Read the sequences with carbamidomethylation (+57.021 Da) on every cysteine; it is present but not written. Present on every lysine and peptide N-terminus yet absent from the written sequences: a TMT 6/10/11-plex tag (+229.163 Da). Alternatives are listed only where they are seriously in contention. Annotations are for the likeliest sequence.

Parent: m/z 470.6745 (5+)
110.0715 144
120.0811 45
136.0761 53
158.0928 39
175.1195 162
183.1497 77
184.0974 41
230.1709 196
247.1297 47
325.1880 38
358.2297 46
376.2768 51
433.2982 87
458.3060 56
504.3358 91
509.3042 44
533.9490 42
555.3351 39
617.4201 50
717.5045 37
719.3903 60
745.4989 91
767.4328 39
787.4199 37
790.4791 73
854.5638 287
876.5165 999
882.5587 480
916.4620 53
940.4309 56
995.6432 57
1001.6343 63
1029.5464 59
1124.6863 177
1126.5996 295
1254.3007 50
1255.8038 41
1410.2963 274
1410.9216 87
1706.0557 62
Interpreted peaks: y1 175.1195, y6 787.4199, y7 916.4620, y8 1029.5464, y9 1126.5996, b3 745.4989, b4 882.5587, b5 995.6432, b6 1124.6863, y1-NH3 158.0928, a3 717.5045, a4 854.5638, imm(H) 110.0715, whole tag 230.1709
Sequence: AKSHLEVPLEENVNRR
Estimated probability: 99%
Mods: only the fixed ones | Molecular formula: C96[13C]8H175N29[15N]2O30 | Theoretical neutral mass: 2348.3330 Da | Mass error: +1.3 ppm | Matched intensity: 45% | Backbone bonds with an ion: 9 of 15 | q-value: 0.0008 | Source protein: Coiled-coil domain-containing protein 124 (CCDC124, Q96CT7) | Location: 120-135 | Species: Homo sapiens | Residues the ladder does not order: A1-S3, E11-R15

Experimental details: The sample under study is from Homo sapiens. Experimental condition: strain: iPSC line with NKX2-1 GFP and SFTPC tdTomato reporters; material: iPSC-derived alveolar epithelial type 2 cells; genotype: doxycycline-inducible KRAS G12D in AAVS1; extract: whole proteome; tmt mix: doxycycline vs vehicle. Proteins were subjected to digestion with trypsin. Run on Q Exactive HF-X. Where isotope peaks gave a fragment's charge, it was converted to its singly charged m/z.